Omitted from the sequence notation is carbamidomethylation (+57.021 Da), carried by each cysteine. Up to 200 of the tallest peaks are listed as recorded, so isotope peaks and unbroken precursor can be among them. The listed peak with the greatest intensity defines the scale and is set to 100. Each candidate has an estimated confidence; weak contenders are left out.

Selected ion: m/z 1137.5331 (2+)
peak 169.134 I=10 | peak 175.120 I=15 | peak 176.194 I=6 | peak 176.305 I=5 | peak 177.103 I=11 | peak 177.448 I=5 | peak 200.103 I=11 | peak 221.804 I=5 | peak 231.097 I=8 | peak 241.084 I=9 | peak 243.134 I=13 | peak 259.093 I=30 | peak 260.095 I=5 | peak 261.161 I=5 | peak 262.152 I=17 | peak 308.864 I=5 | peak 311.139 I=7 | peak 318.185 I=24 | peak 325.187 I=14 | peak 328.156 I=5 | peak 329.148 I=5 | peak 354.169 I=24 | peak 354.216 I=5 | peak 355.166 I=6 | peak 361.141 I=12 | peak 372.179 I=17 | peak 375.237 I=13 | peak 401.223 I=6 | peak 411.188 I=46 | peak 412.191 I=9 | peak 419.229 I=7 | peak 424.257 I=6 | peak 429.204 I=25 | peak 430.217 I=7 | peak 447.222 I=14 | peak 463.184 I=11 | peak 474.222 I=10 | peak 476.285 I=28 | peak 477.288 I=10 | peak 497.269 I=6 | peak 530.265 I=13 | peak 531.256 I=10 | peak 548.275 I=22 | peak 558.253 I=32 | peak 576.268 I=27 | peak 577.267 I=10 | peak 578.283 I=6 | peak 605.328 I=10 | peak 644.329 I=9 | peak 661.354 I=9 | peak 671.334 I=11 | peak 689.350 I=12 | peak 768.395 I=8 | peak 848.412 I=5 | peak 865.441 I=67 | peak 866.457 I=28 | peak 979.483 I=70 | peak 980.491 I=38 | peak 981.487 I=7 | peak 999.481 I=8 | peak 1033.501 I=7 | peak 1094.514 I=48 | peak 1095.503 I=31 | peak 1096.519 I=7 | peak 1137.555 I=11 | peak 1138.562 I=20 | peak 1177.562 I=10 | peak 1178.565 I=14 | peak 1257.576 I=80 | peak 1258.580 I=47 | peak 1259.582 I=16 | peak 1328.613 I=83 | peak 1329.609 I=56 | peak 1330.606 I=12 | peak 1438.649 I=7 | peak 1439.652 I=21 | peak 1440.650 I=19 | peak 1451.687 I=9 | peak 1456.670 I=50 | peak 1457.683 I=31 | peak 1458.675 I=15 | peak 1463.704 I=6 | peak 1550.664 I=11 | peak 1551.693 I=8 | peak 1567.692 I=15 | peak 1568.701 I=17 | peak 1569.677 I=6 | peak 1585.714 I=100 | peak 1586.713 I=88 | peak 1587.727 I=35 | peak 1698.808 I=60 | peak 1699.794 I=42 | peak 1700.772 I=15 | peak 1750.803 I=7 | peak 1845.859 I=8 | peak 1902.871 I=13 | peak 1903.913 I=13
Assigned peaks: 175.120 = y_1 +R | 262.152 = y_2 +S | 375.237 = y_3 +L | 476.285 = y_4 +T | 605.328 = y_5 +E | 768.395 = y_6 +Y | 865.441 = y_7 +P | 979.483 = y_8 +N | 1094.514 = y_9 +D | 1257.576 = y_10 +Y | 1328.613 = y_11 +A | 1456.670 = y_12 +Q | 1585.714 = y_13 +E | 1698.808 = y_14 +I | 1845.859 = y_15 +F | 1902.871 = y_16 +G | 259.093 = b_2 +EE | 372.179 = b_3 +L | 429.204 = b_4 +G | 576.268 = b_5 +F | 689.350 = b_6 +I | 848.412 = y_7-NH3 | 1438.649 = y_12-H2O | 1439.652 = y_12-NH3 | 1567.692 = y_13-H2O | 1568.701 = y_13-NH3 | 241.084 = b_2-H2O | 354.169 = b_3-H2O | 411.188 = b_4-H2O | 558.253 = b_5-H2O | 671.334 = b_6-H2O | 999.481 = b_9-H2O | 231.097 = a_2 | 548.275 = a_5 | 661.354 = a_6 | 200.103 = internal QA | 243.134 = internal EL | 261.161 = internal FI | 318.185 = internal LGF | 329.148 = internal EQA | 447.222 = internal ELGF | 260.095 = b_2 isotope | 412.191 = b_4-H2O isotope | 477.288 = y_4 isotope | 577.267 = b_5 isotope | 980.491 = y_8 isotope | 981.487 = y_8 2nd isotope | 1258.580 = y_10 isotope | 1259.582 = y_10 2nd isotope | 1329.609 = y_11 isotope | 1330.606 = y_11 2nd isotope | 1440.650 = y_12-NH3 isotope | 1457.683 = y_12 isotope | 1458.675 = y_12 2nd isotope | 1586.713 = y_13 isotope | 1587.727 = y_13 2nd isotope
Potential peptides:
1. EELGFIEQAYDNPYETLSR (prob. 0.99)
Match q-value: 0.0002 | Measured neutral mass: 2273.052 Da

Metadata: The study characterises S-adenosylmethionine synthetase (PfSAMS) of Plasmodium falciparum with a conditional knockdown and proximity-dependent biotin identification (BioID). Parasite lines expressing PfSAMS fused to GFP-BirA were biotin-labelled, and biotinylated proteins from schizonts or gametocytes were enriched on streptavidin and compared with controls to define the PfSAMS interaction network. Sample conditions: organism: Plasmodium falciparum; strain: NF54; extract: streptavidin pull-down of biotinylated proteins; method: nanoLC-MS/MS Orbitrap Exploris 480 DDA positive mode. The proteins were cleaved with trypsin. Precursors were fragmented using HCD.